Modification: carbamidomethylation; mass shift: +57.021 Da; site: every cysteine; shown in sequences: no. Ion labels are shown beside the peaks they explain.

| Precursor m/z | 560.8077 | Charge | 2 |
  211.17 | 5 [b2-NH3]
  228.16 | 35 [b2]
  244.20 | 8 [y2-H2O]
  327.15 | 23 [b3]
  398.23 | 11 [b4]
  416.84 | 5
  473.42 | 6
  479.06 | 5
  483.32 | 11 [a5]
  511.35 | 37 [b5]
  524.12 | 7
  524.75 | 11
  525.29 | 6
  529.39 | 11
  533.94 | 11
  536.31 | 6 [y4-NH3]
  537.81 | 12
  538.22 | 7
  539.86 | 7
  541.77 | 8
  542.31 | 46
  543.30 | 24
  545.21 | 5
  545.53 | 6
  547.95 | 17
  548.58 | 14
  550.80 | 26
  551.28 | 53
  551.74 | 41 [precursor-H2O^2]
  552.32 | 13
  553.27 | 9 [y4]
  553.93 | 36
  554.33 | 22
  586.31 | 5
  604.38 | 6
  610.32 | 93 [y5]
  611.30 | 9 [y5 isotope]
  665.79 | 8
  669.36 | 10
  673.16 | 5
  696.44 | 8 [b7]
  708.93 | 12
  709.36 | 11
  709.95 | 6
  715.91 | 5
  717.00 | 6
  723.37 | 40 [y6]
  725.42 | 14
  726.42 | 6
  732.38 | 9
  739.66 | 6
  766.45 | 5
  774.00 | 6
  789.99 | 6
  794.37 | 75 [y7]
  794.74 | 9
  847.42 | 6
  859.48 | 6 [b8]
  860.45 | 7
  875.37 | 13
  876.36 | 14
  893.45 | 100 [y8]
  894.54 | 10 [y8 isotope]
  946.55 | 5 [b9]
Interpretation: VQVALGQYSR, confident
Modified residues: none
Molecular formula: C49H81N15O15
Mass error: -2.5 ppm
Cleavages seen: 8 of 9
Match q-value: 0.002
Neutral mass: 1119.601 Da
Order not fixed by the main ion series: V1-Q2

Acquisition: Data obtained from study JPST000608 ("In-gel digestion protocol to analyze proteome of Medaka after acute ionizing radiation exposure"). The digestion used trypsin. Fragment m/z values are accurate only to about 0.5.